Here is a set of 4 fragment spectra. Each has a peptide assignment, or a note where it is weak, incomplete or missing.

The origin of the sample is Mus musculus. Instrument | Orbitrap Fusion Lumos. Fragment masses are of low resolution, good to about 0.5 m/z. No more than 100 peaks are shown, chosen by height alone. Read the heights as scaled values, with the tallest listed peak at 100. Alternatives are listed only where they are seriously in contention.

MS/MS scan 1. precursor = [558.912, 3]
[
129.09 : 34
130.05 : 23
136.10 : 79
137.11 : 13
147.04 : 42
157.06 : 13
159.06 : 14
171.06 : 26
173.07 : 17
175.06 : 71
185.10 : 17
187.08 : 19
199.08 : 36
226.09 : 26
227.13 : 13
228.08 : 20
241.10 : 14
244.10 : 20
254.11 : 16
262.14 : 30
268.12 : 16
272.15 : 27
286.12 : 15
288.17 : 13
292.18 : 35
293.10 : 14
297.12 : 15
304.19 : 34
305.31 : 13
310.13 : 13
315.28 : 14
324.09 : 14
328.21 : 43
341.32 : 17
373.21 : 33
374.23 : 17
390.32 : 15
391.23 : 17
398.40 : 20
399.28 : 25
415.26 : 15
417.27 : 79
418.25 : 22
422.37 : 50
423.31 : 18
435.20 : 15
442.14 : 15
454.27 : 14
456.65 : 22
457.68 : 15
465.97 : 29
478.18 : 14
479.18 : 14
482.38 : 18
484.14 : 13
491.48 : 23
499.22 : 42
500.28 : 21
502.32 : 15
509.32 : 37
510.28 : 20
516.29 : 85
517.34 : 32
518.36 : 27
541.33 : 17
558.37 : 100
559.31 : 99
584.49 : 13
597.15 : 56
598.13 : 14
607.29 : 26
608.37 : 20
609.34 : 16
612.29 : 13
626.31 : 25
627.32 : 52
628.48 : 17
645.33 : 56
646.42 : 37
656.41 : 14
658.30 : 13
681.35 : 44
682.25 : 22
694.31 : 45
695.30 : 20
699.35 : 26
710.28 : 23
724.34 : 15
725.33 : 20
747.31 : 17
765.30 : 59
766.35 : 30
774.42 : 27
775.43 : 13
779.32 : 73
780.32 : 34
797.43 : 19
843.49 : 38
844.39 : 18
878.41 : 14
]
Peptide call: RASS[+79.9663]DLSIASSEEDK
Certainty: 0.70
Not ruled out: RAS[+79.9663]SDLSIASSEEDK (0.30)
Source protein: STE20-like serine/threonine-protein kinase (Slk, O54988)
Residues: 338-352
Identified fragments, taking the likeliest candidate:
147.04 → y1
262.14 → y2
391.23 → y3
607.29 → y5
694.31 → y6
765.30 → y7
878.41 → y8
724.34 → y13^2+
228.08 → b2
315.28 → b3
710.28 → b6
797.43 → b7
399.28 → b7^2+
491.48 → b9^2+
297.12 → b3-18
499.22 → b5-98
612.29 → b6-98
658.30 → b13-98^2+
129.09 → a1 or y1-18
597.15 → b5 or y11^2+
695.30 → y6 M+1
766.35 → y7 M+1

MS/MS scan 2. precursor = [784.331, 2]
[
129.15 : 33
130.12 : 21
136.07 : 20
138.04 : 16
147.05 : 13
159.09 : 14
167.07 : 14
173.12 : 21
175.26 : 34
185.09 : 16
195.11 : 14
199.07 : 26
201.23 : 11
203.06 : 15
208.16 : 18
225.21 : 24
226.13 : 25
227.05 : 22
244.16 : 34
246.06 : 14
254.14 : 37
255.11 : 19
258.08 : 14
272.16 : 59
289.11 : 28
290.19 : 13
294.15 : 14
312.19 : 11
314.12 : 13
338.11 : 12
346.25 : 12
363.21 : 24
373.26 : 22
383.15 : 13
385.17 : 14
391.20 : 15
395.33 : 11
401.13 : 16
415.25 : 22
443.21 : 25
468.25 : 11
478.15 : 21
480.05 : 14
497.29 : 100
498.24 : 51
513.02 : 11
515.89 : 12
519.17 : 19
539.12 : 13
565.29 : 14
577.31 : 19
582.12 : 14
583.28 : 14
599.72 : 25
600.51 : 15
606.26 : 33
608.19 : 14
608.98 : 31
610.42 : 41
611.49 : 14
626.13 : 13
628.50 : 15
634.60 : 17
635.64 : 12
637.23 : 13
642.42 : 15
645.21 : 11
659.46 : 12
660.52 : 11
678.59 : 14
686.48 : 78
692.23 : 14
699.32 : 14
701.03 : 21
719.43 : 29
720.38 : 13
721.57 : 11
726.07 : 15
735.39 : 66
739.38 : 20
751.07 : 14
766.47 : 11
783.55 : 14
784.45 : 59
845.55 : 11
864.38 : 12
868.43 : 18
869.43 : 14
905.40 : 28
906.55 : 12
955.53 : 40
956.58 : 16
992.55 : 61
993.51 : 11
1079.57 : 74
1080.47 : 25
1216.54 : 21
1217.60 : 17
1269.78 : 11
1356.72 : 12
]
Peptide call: S[+79.9663]PSHSSWLSTEGGR
Certainty: 0.70
Not ruled out: SPS[+79.9663]HSSWLSTEGGR (0.30)
Source protein: Rab11 family-interacting protein 5 (Rab11fip5, Q8R361)
Residues: 278-291
Identified fragments, taking the likeliest candidate:
175.26 → y1
289.11 → y3
519.17 → y5
606.26 → y6
719.43 → y7
905.40 → y8
992.55 → y9
1079.57 → y10
1216.54 → y11
608.98 → y11^2+
701.03 → y13^2+
167.07 → b2-98
254.14 → b3-98
391.20 → b4-98
478.15 → b5-98
565.29 → b6-98
645.21 → b6-18
864.38 → b8-98
735.39 → parent-98^2+
159.09 → imm(W)
720.38 → y7 M+1
906.55 → y8 M+1
993.51 → y9 M+1
1080.47 → y10 M+1
1217.60 → y11 M+1

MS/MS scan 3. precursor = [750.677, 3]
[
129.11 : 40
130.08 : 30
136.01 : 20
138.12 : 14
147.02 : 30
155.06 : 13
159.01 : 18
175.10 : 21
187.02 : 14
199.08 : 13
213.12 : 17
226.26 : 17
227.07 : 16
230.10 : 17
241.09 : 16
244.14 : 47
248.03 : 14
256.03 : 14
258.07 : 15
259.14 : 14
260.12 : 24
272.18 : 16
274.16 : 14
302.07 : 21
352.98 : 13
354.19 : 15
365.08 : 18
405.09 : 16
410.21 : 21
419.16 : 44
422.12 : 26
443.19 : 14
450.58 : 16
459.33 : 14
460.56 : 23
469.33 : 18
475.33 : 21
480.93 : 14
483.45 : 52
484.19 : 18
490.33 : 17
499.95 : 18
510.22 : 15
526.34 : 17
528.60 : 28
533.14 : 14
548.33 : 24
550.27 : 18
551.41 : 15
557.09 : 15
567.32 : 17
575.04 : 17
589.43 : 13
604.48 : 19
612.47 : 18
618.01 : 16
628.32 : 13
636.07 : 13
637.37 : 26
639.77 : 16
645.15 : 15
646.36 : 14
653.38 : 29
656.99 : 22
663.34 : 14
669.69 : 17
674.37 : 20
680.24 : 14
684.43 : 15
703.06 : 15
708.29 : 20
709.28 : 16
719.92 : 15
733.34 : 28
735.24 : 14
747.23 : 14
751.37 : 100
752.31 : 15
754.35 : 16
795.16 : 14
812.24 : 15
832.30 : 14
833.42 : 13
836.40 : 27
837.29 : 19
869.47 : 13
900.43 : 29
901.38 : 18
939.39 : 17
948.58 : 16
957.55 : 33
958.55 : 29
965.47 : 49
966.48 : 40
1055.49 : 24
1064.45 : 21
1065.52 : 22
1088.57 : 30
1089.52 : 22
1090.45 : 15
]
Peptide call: KGHVQSAQEVMGPES[+79.9663]DTELK
Certainty: 0.75
Not ruled out: KGHVQSAQEVMGPESDT[+79.9663]ELK (0.20)
Source protein: Nuclear receptor coactivator 7 (Ncoa7, Q6DFV7)
Residues: 458-477
Identified fragments, taking the likeliest candidate:
147.02 → y1
260.12 → y2
490.33 → y4
1055.49 → y9
422.12 → b4
550.27 → b5
637.37 → b6
836.40 → b8
965.47 → b9
483.45 → b9^2+
1064.45 → b10
129.11 → y1-18
900.43 → y8-98
589.43 → b11-18^2+

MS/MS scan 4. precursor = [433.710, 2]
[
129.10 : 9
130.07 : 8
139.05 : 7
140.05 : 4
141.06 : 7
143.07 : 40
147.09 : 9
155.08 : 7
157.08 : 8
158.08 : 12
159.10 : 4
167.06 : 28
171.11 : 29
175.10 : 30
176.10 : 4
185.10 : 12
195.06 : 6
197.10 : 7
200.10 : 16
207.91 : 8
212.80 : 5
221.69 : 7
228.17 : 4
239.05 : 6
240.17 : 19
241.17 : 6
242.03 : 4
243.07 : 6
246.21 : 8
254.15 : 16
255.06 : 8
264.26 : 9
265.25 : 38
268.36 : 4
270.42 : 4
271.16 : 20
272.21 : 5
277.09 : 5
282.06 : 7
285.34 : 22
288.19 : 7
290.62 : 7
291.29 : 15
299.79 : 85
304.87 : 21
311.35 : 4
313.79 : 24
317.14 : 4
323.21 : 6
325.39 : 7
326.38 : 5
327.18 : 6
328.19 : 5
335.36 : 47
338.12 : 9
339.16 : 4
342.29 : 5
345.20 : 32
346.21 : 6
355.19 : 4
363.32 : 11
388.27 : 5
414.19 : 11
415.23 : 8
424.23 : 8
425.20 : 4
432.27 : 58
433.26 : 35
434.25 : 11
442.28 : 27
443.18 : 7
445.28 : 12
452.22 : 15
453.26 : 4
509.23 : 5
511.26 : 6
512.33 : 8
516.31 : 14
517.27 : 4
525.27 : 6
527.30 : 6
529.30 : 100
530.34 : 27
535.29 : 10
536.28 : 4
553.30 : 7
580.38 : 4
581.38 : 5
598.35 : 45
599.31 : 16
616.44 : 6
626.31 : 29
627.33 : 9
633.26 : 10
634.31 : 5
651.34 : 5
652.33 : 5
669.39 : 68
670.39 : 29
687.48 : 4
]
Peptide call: VAS[+79.9663]PSGLR
Certainty: 0.99
Formula: C33H60N11O14P
Share of listed intensity explained: 49%
Source protein: ATP-sensitive inward rectifier potassium channel 10 (Kcnj10, Q9JM63)
Residues: 336-343
Identified fragments:
175.10 → y1
288.19 → y2
345.20 → y3
529.30 → y5
265.25 → y5^2+
171.11 → b2
338.12 → b3
157.08 → y1-18
158.08 → y1-17
271.16 → y2-17
327.18 → y3-18
414.19 → y4-18
511.26 → y5-18
598.35 → y6-98
299.79 → y6-98^2+
669.39 → y7-98
335.36 → y7-98^2+
240.17 → b3-98
424.23 → b5-98
143.07 → a2
530.34 → y5 M+1
599.31 → y6-98 M+1
670.39 → y7-98 M+1